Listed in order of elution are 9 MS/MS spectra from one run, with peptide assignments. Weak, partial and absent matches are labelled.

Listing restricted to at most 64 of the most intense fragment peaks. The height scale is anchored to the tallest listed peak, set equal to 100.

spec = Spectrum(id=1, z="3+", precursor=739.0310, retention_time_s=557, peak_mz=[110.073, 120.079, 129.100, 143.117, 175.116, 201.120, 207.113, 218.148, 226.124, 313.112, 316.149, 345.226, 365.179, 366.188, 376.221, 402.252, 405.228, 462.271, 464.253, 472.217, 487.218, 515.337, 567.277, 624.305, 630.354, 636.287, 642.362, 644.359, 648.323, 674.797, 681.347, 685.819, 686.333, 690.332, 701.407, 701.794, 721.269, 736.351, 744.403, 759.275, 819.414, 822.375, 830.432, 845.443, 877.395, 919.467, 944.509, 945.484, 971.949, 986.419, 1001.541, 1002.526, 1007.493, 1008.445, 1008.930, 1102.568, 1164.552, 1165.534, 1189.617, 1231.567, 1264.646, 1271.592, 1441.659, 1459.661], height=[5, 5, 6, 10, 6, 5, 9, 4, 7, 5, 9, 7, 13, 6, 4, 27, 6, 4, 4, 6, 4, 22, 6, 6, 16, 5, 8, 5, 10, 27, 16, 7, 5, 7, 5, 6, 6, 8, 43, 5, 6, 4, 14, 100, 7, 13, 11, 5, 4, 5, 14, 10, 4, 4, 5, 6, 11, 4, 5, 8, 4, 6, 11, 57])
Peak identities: {"y1": 175.12, "y3": 345.23, "y4": 402.25, "y5": 515.34, "y6": 630.35, "y7": 744.40, "y8": 845.44, "y9": 944.51, "y10": 1001.54, "y11": 1102.57, "y12": 1189.62, "b12": 1271.59, "b12++": 636.29, "b13++": 685.82, "b14++": 736.35, "y9-NH3++": 464.25, "b9-H2O": 1008.45, "a2": 143.12, "imm(H)": 110.07}
Shortlist:
#1 AVC(+57.02)VVH(+15.99)NETSTGVTNDIGAVR, medium

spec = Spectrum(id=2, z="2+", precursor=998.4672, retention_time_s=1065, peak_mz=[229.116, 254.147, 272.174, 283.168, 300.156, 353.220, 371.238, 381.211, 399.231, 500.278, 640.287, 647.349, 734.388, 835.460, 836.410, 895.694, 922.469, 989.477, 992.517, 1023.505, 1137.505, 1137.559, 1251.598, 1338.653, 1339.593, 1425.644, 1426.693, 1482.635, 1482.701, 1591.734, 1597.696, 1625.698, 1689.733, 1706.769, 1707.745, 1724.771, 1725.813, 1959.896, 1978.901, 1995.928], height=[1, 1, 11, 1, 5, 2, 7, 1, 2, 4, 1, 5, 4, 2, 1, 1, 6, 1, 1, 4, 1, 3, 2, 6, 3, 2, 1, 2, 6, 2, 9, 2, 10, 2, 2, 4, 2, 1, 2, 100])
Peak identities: {"y2": 272.17, "y3": 371.24, "y4": 500.28, "y5": 647.35, "y6": 734.39, "y8": 922.47, "y9": 1023.51, "y10": 1137.56, "y11": 1251.60, "y12": 1338.65, "y13": 1425.64, "y14": 1482.70, "y15": 1597.70, "b2": 229.12, "b3": 300.16, "b4": 399.23, "b16": 1625.70, "b17": 1724.77, "b4-H2O": 381.21, "b7-H2O": 640.29, "b17-H2O": 1706.77, "b17-NH3": 1707.75, "precursor-H2O++": 989.48, "precursor": 1995.93}
Shortlist:
#1 EVAVDGSSNNTSTSFEVPR, high
Error: +0.9 ppm
Share of listed intensity explained: 85%
Termini: one end was not made by the enzyme

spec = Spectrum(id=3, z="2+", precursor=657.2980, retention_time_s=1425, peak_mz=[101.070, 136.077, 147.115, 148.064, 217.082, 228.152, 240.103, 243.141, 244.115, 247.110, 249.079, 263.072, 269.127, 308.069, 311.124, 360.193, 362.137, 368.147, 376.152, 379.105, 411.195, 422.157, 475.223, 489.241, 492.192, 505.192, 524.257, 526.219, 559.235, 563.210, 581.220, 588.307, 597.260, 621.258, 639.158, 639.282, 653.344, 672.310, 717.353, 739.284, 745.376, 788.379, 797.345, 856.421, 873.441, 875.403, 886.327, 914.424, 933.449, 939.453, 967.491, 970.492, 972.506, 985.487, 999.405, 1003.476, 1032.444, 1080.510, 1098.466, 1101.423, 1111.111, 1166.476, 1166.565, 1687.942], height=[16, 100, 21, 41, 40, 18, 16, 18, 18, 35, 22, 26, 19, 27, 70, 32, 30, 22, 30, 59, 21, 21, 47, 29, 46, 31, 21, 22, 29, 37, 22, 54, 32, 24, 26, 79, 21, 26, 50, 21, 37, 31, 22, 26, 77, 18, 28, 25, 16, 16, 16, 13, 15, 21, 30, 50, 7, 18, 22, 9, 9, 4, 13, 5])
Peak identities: {"y2": 311.12, "y4": 526.22, "y5": 597.26, "y9": 1101.42, "b3": 360.19, "b4": 475.22, "b5": 588.31, "b6": 717.35, "b7": 788.38, "b8": 875.40, "b9": 1003.48, "y3-NH3": 422.16, "int(VM(+15.99)D)": 362.14, "int(M(+15.99)DL)": 376.15, "imm(Q)": 101.07, "imm(Y)": 136.08}
Shortlist:
#1 LVM(+15.99)DLEASQYE, high
Error: -3.2 ppm
Share of listed intensity explained: 33%
Termini: one end was not made by the enzyme

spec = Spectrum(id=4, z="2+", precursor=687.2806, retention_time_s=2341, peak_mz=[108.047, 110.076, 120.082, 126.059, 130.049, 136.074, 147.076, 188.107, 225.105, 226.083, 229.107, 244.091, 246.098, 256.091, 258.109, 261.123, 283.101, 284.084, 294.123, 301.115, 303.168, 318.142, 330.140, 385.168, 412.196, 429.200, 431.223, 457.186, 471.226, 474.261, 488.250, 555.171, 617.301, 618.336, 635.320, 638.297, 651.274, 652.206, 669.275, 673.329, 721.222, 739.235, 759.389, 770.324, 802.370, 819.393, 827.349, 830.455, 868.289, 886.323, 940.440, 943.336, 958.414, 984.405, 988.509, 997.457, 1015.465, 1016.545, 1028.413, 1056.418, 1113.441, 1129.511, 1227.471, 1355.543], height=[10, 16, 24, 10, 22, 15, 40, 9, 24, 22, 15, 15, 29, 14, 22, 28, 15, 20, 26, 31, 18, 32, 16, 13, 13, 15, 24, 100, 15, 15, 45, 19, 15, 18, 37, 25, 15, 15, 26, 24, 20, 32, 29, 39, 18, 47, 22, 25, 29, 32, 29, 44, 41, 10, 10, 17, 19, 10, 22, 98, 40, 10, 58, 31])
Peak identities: {"y1": 147.08, "y2": 261.12, "y3": 318.14, "y4": 431.22, "y5": 488.25, "y6": 635.32, "y8": 819.39, "b5": 652.21, "b6": 739.24, "b7": 886.32, "b8": 943.34, "b9": 1056.42, "b10": 1113.44, "b11": 1227.47, "y1-NH3": 130.05, "y2-NH3": 244.09, "y3-NH3": 301.12, "y5-NH3": 471.23, "y8-NH3": 802.37, "b3-H3PO4": 294.12, "b4-H3PO4": 457.19, "b6-H2O": 721.22, "b7-H2O": 868.29, "b10-H3PO4": 1015.47, "b11-H3PO4": 1129.51, "precursor-H3PO4++": 638.30, "imm(F)": 120.08, "imm(Y)": 136.07}
Shortlist:
#1 HSS(+79.97)YPSFGLGNQ, medium
#2 HS(+79.97)SYPSFGLGNQ, very low

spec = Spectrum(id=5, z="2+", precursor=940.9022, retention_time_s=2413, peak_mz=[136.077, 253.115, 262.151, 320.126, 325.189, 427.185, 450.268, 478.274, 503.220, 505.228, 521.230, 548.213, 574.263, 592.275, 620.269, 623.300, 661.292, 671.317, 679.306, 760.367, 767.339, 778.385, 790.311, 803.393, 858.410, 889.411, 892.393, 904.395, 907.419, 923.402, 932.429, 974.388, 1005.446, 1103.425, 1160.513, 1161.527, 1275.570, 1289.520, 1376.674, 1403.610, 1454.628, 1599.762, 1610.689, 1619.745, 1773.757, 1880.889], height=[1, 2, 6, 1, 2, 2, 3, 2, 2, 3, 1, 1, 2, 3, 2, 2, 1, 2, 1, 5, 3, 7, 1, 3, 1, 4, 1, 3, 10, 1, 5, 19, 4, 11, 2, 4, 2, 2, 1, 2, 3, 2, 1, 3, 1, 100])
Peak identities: {"y2": 253.12, "y4": 427.19, "y6": 623.30, "y7": 790.31, "y9": 974.39, "y10": 1103.43, "y12": 1289.52, "b6": 521.23, "b7": 592.28, "b8": 679.31, "b9": 778.39, "b10": 907.42, "b15": 1454.63, "y10-H3PO4": 1005.45, "b6-H2O": 503.22, "b7-H2O": 574.26, "b8-H2O": 661.29, "b9-H2O": 760.37, "b10-H2O": 889.41, "b13-H3PO4": 1160.51, "b17-H2O": 1610.69, "b18-H2O": 1773.76, "int(PSS(+79.97)PV)": 548.21, "imm(Y)": 136.08}
Shortlist:
#1 FGASSAASVEPSS(+79.97)PVSSYA, fairly high
#2 FGASSAASVEPS(+79.97)SPVSSYA, very low
Error: +1.1 ppm
Share of listed intensity explained: 37%
Termini: one end was not made by the enzyme

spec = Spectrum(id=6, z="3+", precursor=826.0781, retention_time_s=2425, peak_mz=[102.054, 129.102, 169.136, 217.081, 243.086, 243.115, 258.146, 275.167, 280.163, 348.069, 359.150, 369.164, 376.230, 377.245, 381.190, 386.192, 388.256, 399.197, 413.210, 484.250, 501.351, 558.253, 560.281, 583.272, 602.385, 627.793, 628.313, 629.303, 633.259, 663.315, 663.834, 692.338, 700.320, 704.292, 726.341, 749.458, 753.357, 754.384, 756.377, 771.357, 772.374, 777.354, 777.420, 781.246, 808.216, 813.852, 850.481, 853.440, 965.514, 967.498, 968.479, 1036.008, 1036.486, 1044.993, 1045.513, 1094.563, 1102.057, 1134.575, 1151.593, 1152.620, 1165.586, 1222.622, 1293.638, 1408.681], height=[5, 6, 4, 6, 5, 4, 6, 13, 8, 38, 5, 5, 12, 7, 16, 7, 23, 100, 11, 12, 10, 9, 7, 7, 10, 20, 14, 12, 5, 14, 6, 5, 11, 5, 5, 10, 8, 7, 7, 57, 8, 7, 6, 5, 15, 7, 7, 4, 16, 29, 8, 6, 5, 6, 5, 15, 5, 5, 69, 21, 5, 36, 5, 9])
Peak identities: {"y2": 275.17, "y3": 388.26, "y5": 602.39, "y6": 749.46, "y7": 850.48, "y8": 965.51, "y9": 1094.56, "y10": 1151.59, "y11": 1222.62, "y12": 1293.64, "y13": 1408.68, "y16++": 853.44, "b8": 700.32, "b9": 771.36, "b9++": 386.19, "b11": 967.50, "b11++": 484.25, "b14++": 627.79, "b15++": 663.32, "b18++": 813.85, "b22++": 1044.99, "y1-H2O": 129.10, "y2-NH3": 258.15, "y10-NH3": 1134.58, "b9-H2O": 753.36, "b13-H2O++": 583.27, "b22-NH3++": 1036.49, "int(TD)": 217.08, "int(TDAA)": 359.15, "imm(E)": 102.05}
Shortlist:
#1 AAAGKGEDAPVTDAAGEDTFTIIQK, high
Error: -0.2 ppm
Share of listed intensity explained: 52%
Termini: one end was not made by the enzyme

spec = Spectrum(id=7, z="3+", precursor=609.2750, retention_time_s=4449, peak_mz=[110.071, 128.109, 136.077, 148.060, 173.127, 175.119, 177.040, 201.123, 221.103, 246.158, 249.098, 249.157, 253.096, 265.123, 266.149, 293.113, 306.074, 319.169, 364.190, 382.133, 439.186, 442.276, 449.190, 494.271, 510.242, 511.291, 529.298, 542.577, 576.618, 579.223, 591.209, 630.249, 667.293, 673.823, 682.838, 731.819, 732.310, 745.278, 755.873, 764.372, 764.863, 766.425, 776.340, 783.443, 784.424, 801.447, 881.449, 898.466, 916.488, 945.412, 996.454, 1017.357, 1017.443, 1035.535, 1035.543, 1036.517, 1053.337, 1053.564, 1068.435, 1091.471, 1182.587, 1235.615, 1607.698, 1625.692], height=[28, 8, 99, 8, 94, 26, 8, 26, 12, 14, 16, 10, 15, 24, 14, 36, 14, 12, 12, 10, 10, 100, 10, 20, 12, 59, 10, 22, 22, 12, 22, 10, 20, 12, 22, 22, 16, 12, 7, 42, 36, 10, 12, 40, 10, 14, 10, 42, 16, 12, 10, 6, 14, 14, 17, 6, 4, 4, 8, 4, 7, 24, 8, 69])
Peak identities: {"y1": 175.12, "y2": 246.16, "y4": 442.28, "y9": 996.45, "y12++": 667.29, "y13++": 731.82, "y14": 1625.69, "b2": 201.12, "b3": 364.19, "b8": 945.41, "y5-H3PO4": 511.29, "y8-H3PO4": 783.44, "y9-H3PO4": 898.47, "y10-H3PO4": 1035.54, "y12-H3PO4": 1235.62, "y13-H3PO4++": 682.84, "y14-H2O": 1607.70, "y14-H3PO4++": 764.37, "a2": 173.13, "precursor-H3PO4+++": 576.62, "int(HD)": 253.10, "int(YE)": 293.11, "int(EHD)": 382.13, "imm(H)": 110.07, "imm(Y)": 136.08}
Shortlist:
#1 SLYEAEHDGSKS(+79.97)PVAR, fairly high
Error: -0.6 ppm
Share of listed intensity explained: 64%
Termini: one end was not made by the enzyme

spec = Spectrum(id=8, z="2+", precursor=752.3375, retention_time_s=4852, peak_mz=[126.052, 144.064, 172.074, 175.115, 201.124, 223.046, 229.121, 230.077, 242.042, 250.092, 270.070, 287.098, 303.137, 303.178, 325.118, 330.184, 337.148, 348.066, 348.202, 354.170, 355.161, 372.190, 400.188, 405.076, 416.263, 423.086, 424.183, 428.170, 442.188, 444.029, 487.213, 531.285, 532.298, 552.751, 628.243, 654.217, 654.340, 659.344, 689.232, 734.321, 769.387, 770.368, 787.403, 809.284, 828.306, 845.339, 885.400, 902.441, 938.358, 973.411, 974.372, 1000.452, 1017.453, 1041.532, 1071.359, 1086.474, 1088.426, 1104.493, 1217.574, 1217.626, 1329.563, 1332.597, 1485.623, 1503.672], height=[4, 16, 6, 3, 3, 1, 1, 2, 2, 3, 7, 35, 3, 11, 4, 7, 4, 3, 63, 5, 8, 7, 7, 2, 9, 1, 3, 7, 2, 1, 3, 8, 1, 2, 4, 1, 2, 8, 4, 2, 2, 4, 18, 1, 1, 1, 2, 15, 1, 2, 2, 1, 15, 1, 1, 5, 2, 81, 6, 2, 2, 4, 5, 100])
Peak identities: {"y2": 303.18, "y3": 416.26, "y4": 531.29, "y5": 659.34, "y6": 787.40, "y7": 902.44, "y8": 1017.45, "y9": 1104.49, "y9++": 552.75, "y10": 1217.57, "y11": 1332.60, "b2": 172.07, "b3": 287.10, "b4": 400.19, "b5": 487.21, "b8": 845.34, "b10": 1088.43, "b12": 1329.56, "y6-H2O": 769.39, "y6-NH3": 770.37, "y7-NH3": 885.40, "y8-NH3": 1000.45, "y9-H2O": 1086.47, "b3-NH3": 270.07, "b8-NH3": 828.31, "a4": 372.19, "precursor": 1503.67, "int(IS)": 201.12, "int(ND)": 230.08}
Shortlist:
#1 GNDISDDQQDIQR, high
Error: +0.5 ppm
Share of listed intensity explained: 68%
Termini: one end was not made by the enzyme

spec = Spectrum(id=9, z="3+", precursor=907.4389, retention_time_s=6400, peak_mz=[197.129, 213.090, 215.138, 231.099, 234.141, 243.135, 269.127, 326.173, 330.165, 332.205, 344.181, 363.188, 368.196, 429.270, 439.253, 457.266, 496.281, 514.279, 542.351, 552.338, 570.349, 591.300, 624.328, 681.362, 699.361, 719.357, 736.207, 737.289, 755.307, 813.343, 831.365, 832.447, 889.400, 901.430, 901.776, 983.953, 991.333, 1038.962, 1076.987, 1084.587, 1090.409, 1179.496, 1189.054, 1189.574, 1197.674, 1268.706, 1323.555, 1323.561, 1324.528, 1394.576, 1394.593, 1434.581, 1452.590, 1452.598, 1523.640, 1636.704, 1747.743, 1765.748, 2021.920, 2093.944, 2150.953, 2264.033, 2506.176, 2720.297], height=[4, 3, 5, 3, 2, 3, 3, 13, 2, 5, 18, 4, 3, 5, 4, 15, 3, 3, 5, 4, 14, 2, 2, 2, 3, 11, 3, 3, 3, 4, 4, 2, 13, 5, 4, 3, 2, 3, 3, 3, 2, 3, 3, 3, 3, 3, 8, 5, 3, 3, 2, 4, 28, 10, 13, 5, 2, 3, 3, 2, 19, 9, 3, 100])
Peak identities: {"y2": 234.14, "y3": 363.19, "y5": 591.30, "y7": 719.36, "y8": 832.45, "y11": 1452.60, "y12": 1523.64, "y13": 1636.70, "y14": 1765.75, "y17": 2093.94, "y18": 2150.95, "y19": 2264.03, "y20++": 1189.05, "y21": 2506.18, "b2": 215.14, "b3": 344.18, "b4": 457.27, "b5": 570.35, "b10": 1084.59, "b11": 1197.67, "b12": 1268.71, "y11-H2O": 1434.58, "y14-H2O": 1747.74, "y17-NH3++": 1038.96, "b2-H2O": 197.13, "b3-H2O": 326.17, "b4-H2O": 439.25, "b5-H2O": 552.34, "a4": 429.27, "a5": 542.35, "precursor-H2O+++": 901.43, "precursor-NH3+++": 901.78, "precursor": 2720.30, "int(TE)": 231.10, "int(EL)": 243.14, "int(TVE)": 330.17}
Shortlist:
#1 LTELLGQTVELAPDC(+305.07)IGAEVESK, fairly high
Error: +0.6 ppm
Share of listed intensity explained: 71%

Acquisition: Phosphopeptide analysis by LC-MS/MS on a TripleTOF 5600; identification with Mascot and label-free quantification with Skyline. Sample details: organism: Physcomitrella patens. The peptides result from digestion with trypsin. Recorded on TripleTOF 5600.